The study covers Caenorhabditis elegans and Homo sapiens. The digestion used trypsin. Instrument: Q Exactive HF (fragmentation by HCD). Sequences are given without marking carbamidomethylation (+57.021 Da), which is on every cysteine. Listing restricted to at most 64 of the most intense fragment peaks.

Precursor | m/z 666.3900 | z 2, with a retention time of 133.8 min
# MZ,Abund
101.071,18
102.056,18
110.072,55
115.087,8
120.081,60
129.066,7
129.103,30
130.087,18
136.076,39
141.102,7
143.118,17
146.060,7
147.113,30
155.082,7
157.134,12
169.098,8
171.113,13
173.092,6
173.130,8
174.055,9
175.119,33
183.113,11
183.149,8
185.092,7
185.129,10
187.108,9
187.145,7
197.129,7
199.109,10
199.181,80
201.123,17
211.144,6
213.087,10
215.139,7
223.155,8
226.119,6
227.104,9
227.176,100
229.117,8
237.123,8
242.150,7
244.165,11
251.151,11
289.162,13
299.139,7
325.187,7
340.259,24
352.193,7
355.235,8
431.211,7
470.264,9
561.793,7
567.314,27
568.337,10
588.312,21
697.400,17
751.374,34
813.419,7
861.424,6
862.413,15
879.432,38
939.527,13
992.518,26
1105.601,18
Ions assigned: y1 (175.119); y2 (289.162); y5 (588.312); y6 (751.374); y7 (879.432); y8 (992.518); y9 (1105.601); b2 (227.176); b3 (340.259); y7-H2O (861.424); y7-NH3 (862.413); y7-H2O++ (431.211); a2 (199.181); internal GL-CO (143.118); internal GL (171.113); internal IQ (242.150); internal LIQ (355.235); immonium Q (101.071); immonium E (102.056); immonium Y (136.076)
Suggested sequence: LLLIQYGLENR
Reliability: near certain
PTMs: none
Molecular formula: C61H102N16O17
Calculated mass: 1330.7609 Da
Explained intensity: 49%
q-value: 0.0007
Protein match: 2-oxoacid dehydrogenase acyltransferase catalytic domain-containing protein (dlat-2, O45279)
Neutral mass: 1330.765 Da